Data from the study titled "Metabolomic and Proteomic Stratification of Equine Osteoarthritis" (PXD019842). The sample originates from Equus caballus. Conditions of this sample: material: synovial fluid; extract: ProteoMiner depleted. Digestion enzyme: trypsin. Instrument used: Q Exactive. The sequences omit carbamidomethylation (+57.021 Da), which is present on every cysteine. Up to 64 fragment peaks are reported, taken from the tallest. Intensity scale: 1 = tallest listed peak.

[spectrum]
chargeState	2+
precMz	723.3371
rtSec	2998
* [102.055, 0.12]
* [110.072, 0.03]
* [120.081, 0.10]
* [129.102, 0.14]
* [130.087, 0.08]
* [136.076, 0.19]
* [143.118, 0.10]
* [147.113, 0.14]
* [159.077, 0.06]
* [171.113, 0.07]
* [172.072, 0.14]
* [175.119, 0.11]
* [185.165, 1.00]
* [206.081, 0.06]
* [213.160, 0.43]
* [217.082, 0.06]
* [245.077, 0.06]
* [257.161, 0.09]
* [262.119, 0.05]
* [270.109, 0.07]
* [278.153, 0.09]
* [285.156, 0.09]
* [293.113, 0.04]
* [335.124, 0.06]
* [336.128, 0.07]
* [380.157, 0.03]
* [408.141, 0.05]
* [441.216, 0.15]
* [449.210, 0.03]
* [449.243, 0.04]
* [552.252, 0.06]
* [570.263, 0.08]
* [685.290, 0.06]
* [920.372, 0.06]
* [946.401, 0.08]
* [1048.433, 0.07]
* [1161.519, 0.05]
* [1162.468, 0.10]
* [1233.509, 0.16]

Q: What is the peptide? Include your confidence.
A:
1. LVASENFDEYMK 99%

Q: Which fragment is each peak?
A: a2 = 185.165, b2 = 213.160, immonium Y = 136.076, y10 = 1233.509, y3 = 441.216, y1 = 147.113, y1-H2O = 129.102, immonium E = 102.055, y9 = 1162.468, immonium F = 120.081, internal-VA-CO = 143.118, y2 = 278.153, y7 = 946.401, y1-NH3 = 130.087, y4 = 570.263, internal-VA = 171.113, internal-SE = 217.082, internal-AS = 159.077, internal-DE = 245.077, y5 = 685.290, y4-H2O = 552.252, internal-DEY = 408.141, internal-NF = 262.119, internal-EY = 293.113